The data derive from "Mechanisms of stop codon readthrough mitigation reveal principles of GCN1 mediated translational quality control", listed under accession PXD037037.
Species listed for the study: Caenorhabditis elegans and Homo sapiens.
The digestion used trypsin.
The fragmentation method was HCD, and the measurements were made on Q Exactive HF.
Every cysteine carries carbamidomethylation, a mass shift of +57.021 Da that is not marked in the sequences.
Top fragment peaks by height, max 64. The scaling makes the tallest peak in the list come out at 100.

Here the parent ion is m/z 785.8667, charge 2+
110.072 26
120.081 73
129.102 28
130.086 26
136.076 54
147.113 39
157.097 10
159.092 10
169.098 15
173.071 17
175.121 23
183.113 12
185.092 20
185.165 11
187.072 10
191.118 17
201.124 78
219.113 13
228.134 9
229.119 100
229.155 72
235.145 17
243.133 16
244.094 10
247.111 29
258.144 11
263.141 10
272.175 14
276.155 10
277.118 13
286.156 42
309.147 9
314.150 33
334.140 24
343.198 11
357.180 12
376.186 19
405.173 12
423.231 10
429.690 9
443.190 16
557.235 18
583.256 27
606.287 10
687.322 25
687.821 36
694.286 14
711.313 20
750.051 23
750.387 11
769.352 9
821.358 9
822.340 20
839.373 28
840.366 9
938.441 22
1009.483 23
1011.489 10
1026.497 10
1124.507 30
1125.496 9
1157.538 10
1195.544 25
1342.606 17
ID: VEFADAVQQCFEK
Certainty: high
Mods: only the fixed ones
Monoisotopic mass: 1569.7133 Da
Matched intensity: 51%
Bond coverage: 10 of 12
Residues the ladder does not order: V1-E2, C10-F11
Assignments: 120.08 Imm-F, 129.10 y1-H2O, 130.09 y1-NH3, 147.11 y1, 187.07 int AD, 191.12 int FA-CO, 201.12 a2, 219.11 int FA, 228.13 int VQ, 229.12 b2, 258.14 y2-H2O, 276.16 y2, 277.12 int EF, 334.14 int FAD, 357.18 int ADAV, 376.19 b3, 583.26 y4, 694.29 y5-NH3, 711.31 y5, 821.36 y6-H2O, 822.34 y6-NH3, 839.37 y6, 938.44 y7, 1009.48 y8, 1124.51 y9, 1195.54 y10, 1342.61 y11